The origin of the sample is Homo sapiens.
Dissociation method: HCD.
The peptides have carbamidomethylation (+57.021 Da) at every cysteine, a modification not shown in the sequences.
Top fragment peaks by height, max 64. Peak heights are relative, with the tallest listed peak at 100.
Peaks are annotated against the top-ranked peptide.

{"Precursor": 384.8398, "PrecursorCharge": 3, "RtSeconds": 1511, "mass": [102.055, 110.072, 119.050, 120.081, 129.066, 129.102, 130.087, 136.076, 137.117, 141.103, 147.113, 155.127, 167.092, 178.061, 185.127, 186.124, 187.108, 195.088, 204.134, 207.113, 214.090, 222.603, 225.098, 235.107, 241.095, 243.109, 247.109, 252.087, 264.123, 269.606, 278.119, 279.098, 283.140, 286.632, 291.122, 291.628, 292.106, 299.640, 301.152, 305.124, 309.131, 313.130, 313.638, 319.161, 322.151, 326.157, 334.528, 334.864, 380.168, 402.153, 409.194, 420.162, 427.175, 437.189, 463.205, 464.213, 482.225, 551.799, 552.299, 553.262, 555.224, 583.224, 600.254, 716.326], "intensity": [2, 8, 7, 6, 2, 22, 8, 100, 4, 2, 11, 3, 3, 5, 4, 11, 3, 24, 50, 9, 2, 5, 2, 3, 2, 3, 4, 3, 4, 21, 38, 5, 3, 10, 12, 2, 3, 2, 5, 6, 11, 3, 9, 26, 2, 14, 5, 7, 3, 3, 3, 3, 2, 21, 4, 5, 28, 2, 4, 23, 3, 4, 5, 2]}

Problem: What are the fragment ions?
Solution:
147.113 y1 +K
204.134 y2 +G
319.161 y3 +D
482.225 y4 +Y
553.262 y5 +A
716.326 y6 +Y
195.088 b2 +GH
309.131 b3 +N
437.189 b4 +Q
600.254 b5 +Y
129.102 y1-H2O
130.087 y1-NH3
186.124 y2-H2O
187.108 y2-NH3
301.152 y3-H2O
464.213 y4-H2O
291.122 b3-H2O
292.106 b3-NH3
420.162 b4-NH3
583.224 b5-NH3
291.628 b5-H2O^2+
167.092 a2
409.194 a4
207.113 int. YA-CO
235.107 int. YA
243.109 int. NQ
279.098 int. YD
380.168 int. HNQ
110.072 imm H
136.076 imm Y

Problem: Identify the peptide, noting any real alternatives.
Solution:
#1 GHNQYAYDGK, secure

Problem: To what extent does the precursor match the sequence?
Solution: The theoretical m/z is 384.8405, which gives an error of -1.7 ppm.